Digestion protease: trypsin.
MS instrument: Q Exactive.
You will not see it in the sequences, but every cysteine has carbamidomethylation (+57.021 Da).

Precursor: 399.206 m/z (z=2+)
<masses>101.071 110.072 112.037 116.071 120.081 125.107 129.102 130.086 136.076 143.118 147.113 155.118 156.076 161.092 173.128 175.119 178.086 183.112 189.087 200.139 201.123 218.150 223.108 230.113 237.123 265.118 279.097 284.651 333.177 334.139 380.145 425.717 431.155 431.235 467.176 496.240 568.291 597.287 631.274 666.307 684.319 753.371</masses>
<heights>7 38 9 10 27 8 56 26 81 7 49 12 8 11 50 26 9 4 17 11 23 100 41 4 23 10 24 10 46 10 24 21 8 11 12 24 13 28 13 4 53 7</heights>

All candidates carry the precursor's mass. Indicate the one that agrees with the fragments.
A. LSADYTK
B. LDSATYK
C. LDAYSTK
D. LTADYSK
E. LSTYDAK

Candidate E. Per candidate, the matched b and y ions number 4 for A, 2 for B, 2 for C, 2 for D and 7 for E.

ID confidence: secure, 99%
Assigned peaks:
218.150  y_2
136.076  imm Y
129.102  y_1-H2O
684.319  y_6
173.128  a_2
147.113  y_1
333.177  y_3
597.287  y_5
130.086  y_1-NH3
279.097  int YD
496.240  y_4
380.145  int TYD
201.123  b_2
237.123  int TY-CO
189.087  int ST
467.176  int STYD
200.139  y_2-H2O
161.092  int ST-CO
265.118  int TY
666.307  y_6-H2O
183.112  b_2-H2O